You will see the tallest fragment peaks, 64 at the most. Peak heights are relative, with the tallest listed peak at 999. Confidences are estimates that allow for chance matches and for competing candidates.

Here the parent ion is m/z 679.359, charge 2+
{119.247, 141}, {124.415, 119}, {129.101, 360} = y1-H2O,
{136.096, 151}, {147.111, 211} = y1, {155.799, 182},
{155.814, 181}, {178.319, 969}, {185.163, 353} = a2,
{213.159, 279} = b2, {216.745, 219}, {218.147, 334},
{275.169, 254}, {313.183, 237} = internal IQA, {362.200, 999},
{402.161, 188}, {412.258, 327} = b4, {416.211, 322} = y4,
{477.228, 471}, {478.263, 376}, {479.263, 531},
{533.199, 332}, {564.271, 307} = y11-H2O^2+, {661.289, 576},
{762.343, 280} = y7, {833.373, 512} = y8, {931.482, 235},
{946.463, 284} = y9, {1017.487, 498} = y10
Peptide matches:
* VIQAIAAQM(+15.99)PDGK, probability 99%
Elemental formula: C58H100N16O19S; Monoisotopic mass: 1356.7071 Da; Explained intensity: 39%; Bonds covered: 7 of 12; From protein: RHTO0S01e05512g1_1 (RHTO0S_01e05512g, A0A061ADV1); Protein positions: 625-637; Protein's organism: Rhodotorula toruloides; Measured neutral mass: 1356.703 Da; Order not shown by the fragments: V1-I2, A7-M9, P10-G12

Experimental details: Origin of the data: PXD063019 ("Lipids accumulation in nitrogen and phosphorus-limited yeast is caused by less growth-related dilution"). Species in the dataset: Yarrowia lipolytica and Rhodotorula toruloides. Experimental condition: strain: IFO0880; material: cells; method: label-free data-dependent acquisition, Orbitrap Fusion Lumos. Protease used: trypsin. The fragments were produced by HCD.